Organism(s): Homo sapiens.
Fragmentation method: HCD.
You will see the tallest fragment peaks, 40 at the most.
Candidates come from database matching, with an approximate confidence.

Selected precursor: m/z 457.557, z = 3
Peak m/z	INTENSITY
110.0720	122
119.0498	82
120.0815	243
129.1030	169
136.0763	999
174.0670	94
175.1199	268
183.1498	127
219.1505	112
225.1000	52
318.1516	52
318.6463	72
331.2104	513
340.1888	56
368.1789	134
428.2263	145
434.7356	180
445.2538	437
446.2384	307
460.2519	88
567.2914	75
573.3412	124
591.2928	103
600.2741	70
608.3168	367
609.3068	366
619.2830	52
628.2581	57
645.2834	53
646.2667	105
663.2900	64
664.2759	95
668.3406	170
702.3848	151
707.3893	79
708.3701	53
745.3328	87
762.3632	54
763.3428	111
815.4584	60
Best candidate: YN[Deamidated]HTFVYNGVR
Probability correct: 0.85
Could also be: YNHTFVYN[Deamidated]GVR [0.15]
Same sequence; the site is what is uncertain.
Molecular formula: C63H87N17O18
Matched intensity: 56%
Bond coverage: 5 of 10
Protein's organism: Homo sapiens
Measured neutral mass: 1369.649 Da
Peaks accounted for under the best match:
175.1199,y1
331.2104,y3
445.2538,y4
608.3168,y5
707.3893,y6
664.2759,b5
763.3428,b6
428.2263,y4-NH3
591.2928,y5-NH3
646.2667,b5-H2O
745.3328,b6-H2O
110.0720,Imm-H
120.0815,Imm-F
136.0763,Imm-Y